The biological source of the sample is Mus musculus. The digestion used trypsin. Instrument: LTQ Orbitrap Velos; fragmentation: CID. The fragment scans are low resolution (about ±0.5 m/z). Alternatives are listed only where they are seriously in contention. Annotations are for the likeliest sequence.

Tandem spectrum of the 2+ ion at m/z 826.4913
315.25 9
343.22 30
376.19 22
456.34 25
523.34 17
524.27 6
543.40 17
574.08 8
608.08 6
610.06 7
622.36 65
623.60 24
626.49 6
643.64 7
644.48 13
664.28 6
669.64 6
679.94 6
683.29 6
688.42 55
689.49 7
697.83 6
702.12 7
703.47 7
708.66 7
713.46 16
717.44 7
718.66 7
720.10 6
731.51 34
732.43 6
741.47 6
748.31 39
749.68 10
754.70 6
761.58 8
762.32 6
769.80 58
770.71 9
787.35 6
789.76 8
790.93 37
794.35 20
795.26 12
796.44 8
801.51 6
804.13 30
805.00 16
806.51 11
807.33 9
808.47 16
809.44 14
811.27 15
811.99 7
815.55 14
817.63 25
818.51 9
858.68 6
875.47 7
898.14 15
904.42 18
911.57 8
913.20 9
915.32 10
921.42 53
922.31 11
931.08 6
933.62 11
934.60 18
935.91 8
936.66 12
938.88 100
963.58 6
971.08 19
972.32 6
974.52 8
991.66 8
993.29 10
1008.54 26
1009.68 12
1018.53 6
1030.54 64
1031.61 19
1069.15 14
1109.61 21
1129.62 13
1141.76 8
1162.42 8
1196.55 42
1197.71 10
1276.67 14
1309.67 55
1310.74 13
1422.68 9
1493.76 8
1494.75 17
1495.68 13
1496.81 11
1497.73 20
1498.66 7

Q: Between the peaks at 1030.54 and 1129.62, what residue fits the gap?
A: The distance between the peaks is 99.08, which fits the residue mass of valine (V), 99.07.

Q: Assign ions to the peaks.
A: 315.25 a1; 343.22 b1; 376.19 y1; 456.34 b2; 523.34 y2; 524.27 y2 iso1; 543.40 b3; 622.36 y3; 626.49 b4-18; 644.48 b4; 703.47 a5; 713.46 b5-18; 731.51 b5; 732.43 b5 iso1; 817.63 prec-18(2+); 904.42 y6-17; 921.42 y6; 922.31 y6 iso1; 1008.54 y7; 1009.68 y7 iso1; 1030.54 b8; 1031.61 b8 iso1; 1109.61 y8; 1129.62 b9; 1196.55 y9; 1197.71 y9 iso1; 1276.67 b10; 1309.67 y10; 1310.74 y10 iso1

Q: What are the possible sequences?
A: (+229.16)-ILSTSPSDVFK(+229.16)
Probability correct: 0.99

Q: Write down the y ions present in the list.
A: y1, y2, y3, y6, y7, y8, y9 and y10.

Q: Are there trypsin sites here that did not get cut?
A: No missed sites.

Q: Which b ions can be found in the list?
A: b1, b2, b3, b4, b5, b8, b9 and b10.